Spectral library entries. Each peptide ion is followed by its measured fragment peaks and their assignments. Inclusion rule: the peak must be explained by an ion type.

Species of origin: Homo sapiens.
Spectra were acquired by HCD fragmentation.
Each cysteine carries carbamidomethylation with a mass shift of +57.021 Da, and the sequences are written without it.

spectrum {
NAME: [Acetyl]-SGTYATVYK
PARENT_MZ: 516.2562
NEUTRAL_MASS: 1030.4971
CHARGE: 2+
129.103 | 14 (y(1)-18)
130.087 | 13 (y(1)-17)
136.076 | 100 (imm(Y))
147.113 | 26 (y(1))
159.077 | 4 (a(2))
169.061 | 13 (b(2)-18)
173.093 | 3 (internal AT)
173.129 | 3 (internal TV-28)
187.072 | 6 (b(2))
201.124 | 5 (internal TV)
207.113 | 4 (internal YA-28)
235.108 | 4 (internal YA)
235.144 | 3 (internal VY-28)
237.124 | 20 (internal TY-28)
247.109 | 2 (internal TY-18)
254.150 | 15 (internal ATV-18)
263.140 | 1 (internal VY)
265.119 | 4 (internal TY)
270.109 | 12 (b(3)-18)
272.161 | 6 (internal ATV)
288.120 | 3 (b(3))
292.166 | 10 (y(2)-18)
310.177 | 73 (y(2))
318.145 | 7 (internal TYA-18)
336.156 | 5 (internal TYA)
363.698 | 2 (y(6)-18^2)
364.189 | 4 (y(6)-17^2)
372.701 | 2 (y(6)^2)
409.245 | 18 (y(3))
433.172 | 14 (b(4)-18)
435.224 | 4 (internal YATV)
442.732 | 4 (y(8)-18^2)
504.210 | 4 (b(5)-18)
510.294 | 49 (y(4))
563.320 | 12 (y(5)-18)
581.331 | 86 (y(5))
605.258 | 3 (b(6)-18)
726.383 | 2 (y(6)-18)
744.394 | 32 (y(6))
845.443 | 6 (y(7))
902.464 | 5 (y(8))
}
Conf.: 99%

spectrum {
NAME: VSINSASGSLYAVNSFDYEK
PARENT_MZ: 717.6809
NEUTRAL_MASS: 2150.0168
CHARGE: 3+
120.081 | 4 (imm(F))
129.103 | 4 (y(1)-18)
130.087 | 4 (y(1)-17)
136.076 | 100 (imm(Y))
143.118 | 8 (internal AV-28)
147.113 | 7 (y(1))
159.113 | 4 (a(2))
169.098 | 2 (b(2)-18)
171.113 | 4 (internal AV)
173.129 | 3 (internal SI-28)
174.088 | 2 (internal NS-28)
187.108 | 6 (b(2))
201.124 | 3 (internal SI)
202.083 | 8 (internal NS)
207.113 | 8 (internal YA-28)
214.119 | 5 (internal VN)
228.135 | 3 (internal IN)
235.108 | 10 (internal YA)
249.160 | 2 (internal LY-28)
251.104 | 3 (internal DY-28)
258.145 | 7 (y(2)-18)
273.120 | 2 (internal NSA)
276.156 | 7 (y(2))
277.156 | 3 (internal LY)
279.098 | 2 (internal DY)
282.181 | 5 (b(3)-18)
293.113 | 2 (internal YE)
301.152 | 2 (internal VNS)
315.167 | 4 (internal SIN)
349.151 | 3 (internal NSF)
350.135 | 5 (internal SFD)
402.203 | 3 (internal SINS)
408.143 | 2 (internal DYE)
414.238 | 3 (b(4))
439.220 | 20 (y(3))
464.180 | 6 (internal NSFD)
554.242 | 15 (y(4))
698.351 | 2 (b(8)-18)
699.338 | 3 (b(8)-17)
701.316 | 18 (y(5))
770.342 | 4 (y(6)-18)
785.382 | 16 (b(9)-18)
788.348 | 29 (y(6))
803.389 | 7 (b(9))
884.377 | 5 (y(7)-18)
885.368 | 18 (y(7)-17)
898.465 | 15 (b(10)-18)
902.391 | 65 (y(7))
916.475 | 11 (b(10))
984.435 | 8 (y(8)-17)
1001.460 | 35 (y(8))
1054.478 | 2 (y(9)-18)
1055.473 | 7 (y(9)-17)
1061.524 | 3 (b(11)-18)
1072.497 | 29 (y(9))
1079.537 | 3 (b(11))
1132.571 | 3 (b(12)-18)
1150.573 | 4 (b(12))
1235.561 | 14 (y(10))
}
Conf.: 99%

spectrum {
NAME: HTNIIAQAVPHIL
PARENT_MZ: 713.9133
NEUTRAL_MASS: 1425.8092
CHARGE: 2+
110.072 | 26 (imm(H))
200.140 | 4 (internal NI-28)
207.125 | 18 (internal PH-28)
227.175 | 2 (y(2)-18)
228.136 | 3 (internal NI)
235.120 | 71 (internal PH)
239.114 | 27 (b(2))
245.186 | 2 (y(2))
251.150 | 6 (internal HI)
341.221 | 2 (internal NII)
348.204 | 21 (internal PHI)
353.158 | 3 (b(3))
382.246 | 6 (y(3))
438.248 | 7 (a(4))
448.229 | 2 (b(4)-18)
461.288 | 2 (y(4)-18)
466.241 | 17 (b(4))
479.300 | 100 (y(4))
578.369 | 7 (y(5))
579.330 | 9 (b(5))
591.826 | 3 (b(11)^2)
633.343 | 3 (b(6)-17)
648.367 | 3 (b(12)^2)
649.408 | 2 (y(6))
650.364 | 4 (b(6))
704.910 | 6 (precursor-18^2)
705.408 | 7 (precursor-17^2)
778.427 | 3 (b(7))
831.453 | 3 (b(8)-18)
848.503 | 9 (y(8))
849.460 | 15 (b(8))
920.530 | 2 (a(9))
930.516 | 18 (b(9)-18)
948.529 | 56 (b(9))
961.594 | 4 (y(9))
1188.715 | 9 (y(11))
1289.761 | 2 (y(12))
1290.773 | 3 (y(12) iso1)
}
Conf.: 99%

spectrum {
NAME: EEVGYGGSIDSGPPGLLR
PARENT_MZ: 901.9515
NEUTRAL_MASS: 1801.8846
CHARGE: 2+
136.076 | 20 (imm(Y))
175.119 | 19 (y(1))
231.098 | 11 (a(2))
241.081 | 13 (b(2)-18)
259.092 | 20 (b(2))
288.204 | 11 (y(2))
340.151 | 21 (b(3)-18)
397.172 | 64 (b(4)-18)
550.253 | 10 (a(5))
555.362 | 15 (y(5))
560.241 | 36 (b(5)-18)
578.249 | 12 (b(5))
617.256 | 13 (b(6)-18)
652.413 | 90 (y(6))
709.437 | 66 (y(7))
796.468 | 58 (y(8))
911.496 | 100 (y(9))
1024.587 | 38 (y(10))
1111.608 | 13 (y(11))
1168.637 | 44 (y(12))
1225.651 | 95 (y(13))
1445.736 | 15 (y(15))
}
Conf.: 99%

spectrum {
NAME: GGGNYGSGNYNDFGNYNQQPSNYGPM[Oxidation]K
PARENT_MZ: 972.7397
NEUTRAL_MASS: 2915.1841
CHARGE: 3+
101.072 | 8 (imm(Q))
115.051 | 2 (b(2))
120.081 | 12 (imm(F))
129.103 | 5 (y(1)-18)
136.076 | 35 (imm(Y))
147.113 | 4 (y(1))
172.072 | 7 (b(3))
243.109 | 7 (internal NQ)
250.119 | 6 (internal NY-28)
257.125 | 4 (internal QQ)
278.114 | 10 (internal NY)
286.115 | 9 (b(4))
299.136 | 4 (internal PSN)
327.204 | 6 (y(3)-64)
335.135 | 6 (internal GNY)
371.168 | 4 (internal NQQ)
377.147 | 2 (internal NDF)
384.225 | 13 (y(4)-64)
391.201 | 18 (y(3))
406.173 | 5 (internal YNQ)
421.184 | 7 (a(5))
432.152 | 11 (b(5)-17)
448.223 | 27 (y(4))
449.178 | 11 (b(5))
455.211 | 13 (y(8)^2)
462.199 | 3 (internal PSNY)
489.174 | 5 (b(6)-17)
506.201 | 3 (b(6))
510.235 | 4 (y(9)-18^2)
547.288 | 6 (y(5)-64)
575.222 | 4 (b(7)-18)
576.205 | 8 (b(7)-17)
593.233 | 4 (b(7))
611.287 | 15 (y(5))
633.228 | 4 (b(8)-17)
725.331 | 7 (y(6))
748.365 | 4 (y(7)-64)
764.298 | 4 (b(9))
812.361 | 7 (y(7))
845.417 | 56 (y(8)-64)
891.403 | 3 (y(8)-18)
909.415 | 100 (y(8))
910.333 | 6 (b(10)-17)
1019.464 | 2 (y(9)-18)
1020.444 | 13 (y(9)-17)
1037.475 | 6 (y(9))
1148.506 | 5 (y(10)-17)
1156.430 | 4 (b(12))
1165.532 | 4 (y(10))
1215.576 | 4 (y(11)-64)
1279.574 | 4 (y(11))
1280.578 | 5 (y(11) iso1)
1474.564 | 2 (b(15))
}
Conf.: 99%